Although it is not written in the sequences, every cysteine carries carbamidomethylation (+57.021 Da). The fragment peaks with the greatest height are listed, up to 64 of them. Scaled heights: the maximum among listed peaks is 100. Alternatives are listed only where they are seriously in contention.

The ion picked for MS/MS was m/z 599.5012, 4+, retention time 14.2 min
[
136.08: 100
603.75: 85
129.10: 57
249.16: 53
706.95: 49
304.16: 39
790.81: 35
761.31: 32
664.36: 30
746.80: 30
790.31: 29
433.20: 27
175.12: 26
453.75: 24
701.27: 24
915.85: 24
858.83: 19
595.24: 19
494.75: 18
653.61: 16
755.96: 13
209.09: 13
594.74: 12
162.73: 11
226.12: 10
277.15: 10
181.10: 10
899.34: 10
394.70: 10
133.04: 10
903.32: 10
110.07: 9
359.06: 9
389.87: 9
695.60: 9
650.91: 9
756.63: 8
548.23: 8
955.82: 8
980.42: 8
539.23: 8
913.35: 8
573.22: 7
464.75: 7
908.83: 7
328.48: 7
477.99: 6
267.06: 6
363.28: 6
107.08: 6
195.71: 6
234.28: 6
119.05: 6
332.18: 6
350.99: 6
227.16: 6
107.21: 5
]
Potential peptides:
1. LYCKNHSGNDERDEEDEER, 0.99
Modified residues: only the fixed ones
Chemical formula: C94H143N31O41S
Calculated monoisotopic mass: 2393.9778 Da
Cleavages seen: 13 of 18
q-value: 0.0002
Source protein: PHD finger protein 6 (PHF6, Q8IWS0)
Location: 324-342
Species: Homo sapiens
Residues whose order the peaks leave open: G8-D10, R12-E15
Ion assignments:
110.07  imm H
133.04  imm C(cam)
136.08  imm Y
175.12  y(1)
249.16  a(2)
277.15  b(2)
304.16  y(2)
433.20  y(3)
539.23  y(8)++
548.23  y(4)
594.74  y(9)-H2O++
595.24  precursor-NH3++++
603.75  y(9)++
653.61  y(16)+++
706.95  y(17)+++
746.80  y(12)++
761.31  y(18)+++
790.31  y(13)++
790.81  y(13)++ 13C
858.83  y(14)++
915.85  y(15)++

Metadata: Source species: Homo sapiens. enzyme=trypsin. Instrument: Orbitrap Exploris 240, HCD.